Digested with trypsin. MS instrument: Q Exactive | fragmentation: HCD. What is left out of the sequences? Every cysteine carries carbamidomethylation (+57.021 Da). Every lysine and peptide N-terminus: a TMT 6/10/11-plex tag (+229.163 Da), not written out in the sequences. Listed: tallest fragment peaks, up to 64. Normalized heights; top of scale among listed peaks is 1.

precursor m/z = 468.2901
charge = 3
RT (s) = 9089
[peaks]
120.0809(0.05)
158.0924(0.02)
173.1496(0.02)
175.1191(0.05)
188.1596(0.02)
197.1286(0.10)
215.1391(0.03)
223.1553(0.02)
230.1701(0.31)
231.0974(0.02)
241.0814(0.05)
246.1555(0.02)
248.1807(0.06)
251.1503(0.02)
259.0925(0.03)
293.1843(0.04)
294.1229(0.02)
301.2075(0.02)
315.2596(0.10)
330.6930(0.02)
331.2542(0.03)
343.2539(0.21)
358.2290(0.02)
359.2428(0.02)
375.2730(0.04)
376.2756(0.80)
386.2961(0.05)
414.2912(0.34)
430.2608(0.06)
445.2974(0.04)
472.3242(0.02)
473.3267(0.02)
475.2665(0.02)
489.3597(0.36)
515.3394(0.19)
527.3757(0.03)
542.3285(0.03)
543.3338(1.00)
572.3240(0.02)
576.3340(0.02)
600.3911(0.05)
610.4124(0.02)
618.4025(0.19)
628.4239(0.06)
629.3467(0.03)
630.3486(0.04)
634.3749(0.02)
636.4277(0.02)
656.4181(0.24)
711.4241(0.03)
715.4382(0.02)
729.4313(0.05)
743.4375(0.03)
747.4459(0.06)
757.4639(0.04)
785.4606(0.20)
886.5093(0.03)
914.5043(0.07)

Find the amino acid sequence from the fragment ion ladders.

Converting the precursor at m/z 468.2901 (3+) to neutral mass gives 1401.848 Da.

Here is the y series, read from the C-terminus and starting from water plus a proton (19.018):
y1 376.2756: +357.2578 = K(+229.16)
y2 489.3597: +113.0841 = L/I
y3 618.4025: +129.0428 = E
y4 747.4459: +129.0434 = E
Subtracting the last y ion from MH+: 655.41 = a gap, not read here

The b ions, taken from the N-terminus, build up from a proton (1.007):
b1 343.2539: +342.2466 = L/I with the terminal +229.16
b2 414.2912: +71.0373 = A
b3 543.3338: +129.0426 = E
b4 656.4181: +113.0843 = L/I
b5 785.4606: +129.0425 = E
b6 914.5043: +129.0437 = E
Delta (MH+ - H2O - last b): 470.34 = possibly K(+229.16) + L/I

Answer: the peptide is LAEIEEIK, with calculated mass 1401.848 Da. Telling L from I takes more than these masses.

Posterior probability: 0.99
Interpreted peaks:
cleaved tag: 230.17
EE-CO internal: 231.10
EE-H2O internal: 241.08
EE internal: 259.09
a1: 315.26
b1: 343.25
y1: 376.28
a2: 386.30
b2: 414.29
y2: 489.36
a3: 515.34
b3: 543.33
y3-H2O: 600.39
y3: 618.40
b4: 656.42
y4-H2O: 729.43
y4: 747.45
a5: 757.46
b5: 785.46
a6: 886.51
b6: 914.50
Likely co-fragmented peptide: IALTDNALIAR (3+), giving y1 175.12, y2 246.16, y3 359.24, y4 472.32, b3 527.38, b4 628.42